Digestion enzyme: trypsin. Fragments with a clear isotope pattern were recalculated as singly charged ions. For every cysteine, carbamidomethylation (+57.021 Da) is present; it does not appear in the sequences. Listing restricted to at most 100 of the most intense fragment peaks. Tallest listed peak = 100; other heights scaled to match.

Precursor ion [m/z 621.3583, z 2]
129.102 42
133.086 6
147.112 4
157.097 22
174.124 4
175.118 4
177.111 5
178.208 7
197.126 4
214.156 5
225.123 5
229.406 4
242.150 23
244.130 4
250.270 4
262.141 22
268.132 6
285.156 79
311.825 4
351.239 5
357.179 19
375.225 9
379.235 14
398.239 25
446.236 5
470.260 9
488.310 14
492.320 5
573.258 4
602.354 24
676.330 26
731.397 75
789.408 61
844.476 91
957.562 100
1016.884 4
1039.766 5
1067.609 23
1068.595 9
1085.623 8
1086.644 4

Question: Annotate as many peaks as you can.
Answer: 147.11 y1+ | 262.14 y2+ | 375.23 y3+ | 488.31 y4+ | 602.35 y5+ | 731.40 y6+ | 844.48 y7+ | 957.56 y8+ | 1085.62 y9+ | 157.10 b1+ | 285.16 b2+ | 398.24 b3+ | 244.13 y2-H2O+ | 1067.61 y9-H2O+ | 1068.60 y9-NH3+ | 268.13 b2-NH3+ | 129.10 a1+ | 214.16 int(QL-CO) | 242.15 int(QL) | 357.18 int(IEN) | 470.26 int(LIEN)

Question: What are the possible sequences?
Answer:
1. [Carbamyl]-IQLIENLLDK [85%]
2. none of these [15%]